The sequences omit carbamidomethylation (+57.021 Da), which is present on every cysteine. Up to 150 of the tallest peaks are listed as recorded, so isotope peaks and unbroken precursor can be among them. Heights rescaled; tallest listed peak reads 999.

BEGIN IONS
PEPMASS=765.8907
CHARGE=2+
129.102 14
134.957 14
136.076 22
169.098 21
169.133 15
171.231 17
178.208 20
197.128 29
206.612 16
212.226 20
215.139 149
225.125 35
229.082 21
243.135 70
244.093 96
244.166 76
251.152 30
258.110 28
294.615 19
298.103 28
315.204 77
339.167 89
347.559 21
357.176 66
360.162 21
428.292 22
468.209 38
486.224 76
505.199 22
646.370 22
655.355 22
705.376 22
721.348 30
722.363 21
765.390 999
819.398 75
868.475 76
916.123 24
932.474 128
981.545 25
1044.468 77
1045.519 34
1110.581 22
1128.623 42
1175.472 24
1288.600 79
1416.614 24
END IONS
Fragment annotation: 129.102 [y1-H2O+]; 169.098 [internal-AP]; 215.139 [a2+]; 225.125 [b2-H2O+]; 243.135 [b2+]; 244.093 [internal-NE]; 244.166 [y2+]; 315.204 [y3+]; 339.167 [b3-H2O+]; 357.176 [b3+]; 428.292 [y4+]; 468.209 [b4-H2O+]; 486.224 [b4+]; 505.199 [internal-IM(ox)ED]; 819.398 [y7+]; 932.474 [y8+]
Top candidate: ELNEIIM(ox)EDIAPK (prob. 99%)
Formula: C66H111N15O24S | Precursor error: +1.4 ppm | Source protein: Structural maintenance of chromosomes protein (LOC113492451, A0A7E5VBM4) | Species: Trichoplusia ni | Neutral mass: 1529.767 Da | Order not shown by the fragments: E1-L2, M7-D9, P12-K13

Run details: Species in the dataset: Spodoptera frugiperda and Trichoplusia ni. The sample: strain: High Five; material: cells; extract: tryptic peptides, high pH reversed-phase prefractionated; method: MaxQuant Andromeda peak list, HCD FTMS. The protease here was trypsin. Fragment peaks have been charge-reduced to 1+ wherever their charge could be determined.